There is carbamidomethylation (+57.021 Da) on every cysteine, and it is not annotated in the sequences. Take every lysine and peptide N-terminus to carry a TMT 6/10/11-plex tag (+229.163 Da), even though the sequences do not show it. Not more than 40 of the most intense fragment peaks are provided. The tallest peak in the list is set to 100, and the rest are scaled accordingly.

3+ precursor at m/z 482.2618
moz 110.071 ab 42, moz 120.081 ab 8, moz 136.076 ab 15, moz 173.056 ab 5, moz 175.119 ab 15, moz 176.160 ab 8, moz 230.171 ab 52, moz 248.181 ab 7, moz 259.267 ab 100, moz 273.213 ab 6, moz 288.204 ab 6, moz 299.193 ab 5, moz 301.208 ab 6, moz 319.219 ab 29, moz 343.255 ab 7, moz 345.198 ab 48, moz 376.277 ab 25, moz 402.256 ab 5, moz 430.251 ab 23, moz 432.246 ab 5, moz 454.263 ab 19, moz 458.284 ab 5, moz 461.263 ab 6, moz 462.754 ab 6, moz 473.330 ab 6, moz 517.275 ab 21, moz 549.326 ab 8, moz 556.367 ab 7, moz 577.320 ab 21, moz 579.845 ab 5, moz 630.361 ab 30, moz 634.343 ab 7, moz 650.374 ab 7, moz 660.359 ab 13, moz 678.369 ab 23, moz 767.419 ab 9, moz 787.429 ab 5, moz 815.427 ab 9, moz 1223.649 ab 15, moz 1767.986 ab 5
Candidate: AEFTHLVNER
Certainty: 99%
Modified residues: only the fixed ones | Molecular formula: C61[13C]4H102N17[15N]O19 | Calculated mass: 1443.7673 Da | Precursor error: -2.6 ppm | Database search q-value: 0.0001 | Protein: Putative NAD(P)H nitroreductase MhqN (mhqN, P96692) | Residues: 2-11 | Species: Bacillus subtilis
Peaks accounted for:
mz,ion
110.071,Imm-H
120.081,Imm-F
175.119,y1
230.171,tag ion
273.213,a1
301.208,b1
402.256,a2
430.251,b2
517.275,y4
549.326,a3
577.320,b3
630.361,y5
650.374,a4
660.359,b4-H2O
678.369,b4
767.419,y6
787.429,a5
815.427,b5

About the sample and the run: Organism: Bacillus subtilis PY79. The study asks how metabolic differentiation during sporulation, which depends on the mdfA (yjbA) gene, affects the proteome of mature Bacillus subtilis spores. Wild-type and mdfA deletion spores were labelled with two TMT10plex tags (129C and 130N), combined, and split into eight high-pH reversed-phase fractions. Sample conditions: strain: PY79; material: mature spores; extract: high pH reversed-phase peptide fraction; fraction: 3. The proteins underwent trypsin digestion. Which instrument? Orbitrap Fusion.